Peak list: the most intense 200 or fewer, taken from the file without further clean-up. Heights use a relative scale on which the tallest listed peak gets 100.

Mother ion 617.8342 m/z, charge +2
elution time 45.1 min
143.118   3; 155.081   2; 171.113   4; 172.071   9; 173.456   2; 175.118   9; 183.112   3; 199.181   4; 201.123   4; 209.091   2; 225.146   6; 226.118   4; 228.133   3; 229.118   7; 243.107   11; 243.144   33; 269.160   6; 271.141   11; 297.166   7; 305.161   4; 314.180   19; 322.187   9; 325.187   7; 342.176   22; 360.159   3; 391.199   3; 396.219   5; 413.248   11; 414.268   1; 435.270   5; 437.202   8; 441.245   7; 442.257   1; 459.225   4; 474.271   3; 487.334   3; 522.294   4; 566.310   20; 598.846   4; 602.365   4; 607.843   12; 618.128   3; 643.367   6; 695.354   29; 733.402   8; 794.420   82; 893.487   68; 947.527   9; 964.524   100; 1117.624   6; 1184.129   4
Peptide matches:
1. GGGVAVVEMLFR - 99%
Modifications: none | Elemental formula: C55H91N15O15S | Mass error: -0.1 ppm | Intensity explained: 77% | Residues whose order the peaks leave open: none
Ions assigned: 175.118 y1, 322.187 y2, 435.270 y3, 566.310 y4, 695.354 y5, 794.420 y6, 893.487 y7, 964.524 y8, 172.071 b3, 271.141 b4, 342.176 b5, 441.245 b6, 305.161 y2-NH3, 243.144 a4, 314.180 a5, 413.248 a6, 143.118 int VA-CO, 171.113 int VA, 201.123 int VE-CO, 228.133 int GVA, 229.118 int VE, 360.159 int VEM, 459.225 int VVEM

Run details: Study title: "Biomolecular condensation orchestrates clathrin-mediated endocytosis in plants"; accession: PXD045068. Species of origin: Arabidopsis thaliana. The study asks how the disordered TPLATE complex subunits AtEH1 and AtEH2 drive biomolecular condensation during clathrin-mediated endocytosis in plants. Proximity labelling with AtEH1 fused to TurboID in Arabidopsis cell suspension cultures identified proximal proteins, compared against a large set of TurboID experiments with unrelated baits. The sample: strain: PSB-D; material: cell suspension culture. The digestion used trypsin. Instrument used: Q Exactive.